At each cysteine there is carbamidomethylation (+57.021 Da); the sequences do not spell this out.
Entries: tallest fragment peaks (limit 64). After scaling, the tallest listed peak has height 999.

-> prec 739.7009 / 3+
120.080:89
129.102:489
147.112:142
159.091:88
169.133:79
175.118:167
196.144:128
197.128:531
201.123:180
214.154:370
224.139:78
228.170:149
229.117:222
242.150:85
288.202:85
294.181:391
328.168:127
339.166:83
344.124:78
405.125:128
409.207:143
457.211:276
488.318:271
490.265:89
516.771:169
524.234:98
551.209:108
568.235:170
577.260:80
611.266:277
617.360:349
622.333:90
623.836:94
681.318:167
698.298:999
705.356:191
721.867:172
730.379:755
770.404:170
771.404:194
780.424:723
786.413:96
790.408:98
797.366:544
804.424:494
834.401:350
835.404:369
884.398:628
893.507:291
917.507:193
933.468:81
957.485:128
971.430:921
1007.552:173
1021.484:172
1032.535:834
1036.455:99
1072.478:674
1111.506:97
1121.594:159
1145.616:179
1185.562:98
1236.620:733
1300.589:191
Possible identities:
* VKFDGTGVIDITSSVSSDDFK | 99%
Molecular formula: C97H153N23O36
Calculated mass: 2216.0849 Da
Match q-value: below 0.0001
Precursor neutral mass: 2216.081 Da
Order taken from the database: V1-K2, F3-D4, G5-G7
Peak labels: 120.080 (imm F); 129.102 (y1-18); 147.112 (y1); 201.123 (ID-28 internal); 228.170 (b2); 229.117 (ID internal); 294.181 (y2); 405.125 (SSDD internal); 409.207 (y3); 490.265 (b4); 516.771 (b10^2+); 524.234 (y4); 611.266 (y5); 623.836 (b12^2+); 698.298 (y6); 705.356 (b7); 786.413 (b8-18); 797.366 (y7); 804.424 (b8); 884.398 (y8); 917.507 (b9); 971.430 (y9); 1032.535 (b10); 1072.478 (y10); 1145.616 (b11); 1185.562 (y11); 1300.589 (y12)
Likely co-fragmented peptide: QIDNNLYESLLR, charge 2, m/z 739.38; its peaks: 175.118 (y1); 242.150 (b2); 288.202 (y2); 488.318 (y4); 617.360 (y5); 780.424 (y6); 893.507 (y7); 1007.552 (y8); 1121.594 (y9); 1236.620 (y10)

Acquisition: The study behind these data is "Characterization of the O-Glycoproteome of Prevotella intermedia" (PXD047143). The sample derives from Prevotella intermedia ATCC 25611 = DSM 20706. Sample details: strain: ATCC 25611. The protease here was trypsin. Acquired on Orbitrap Fusion Lumos.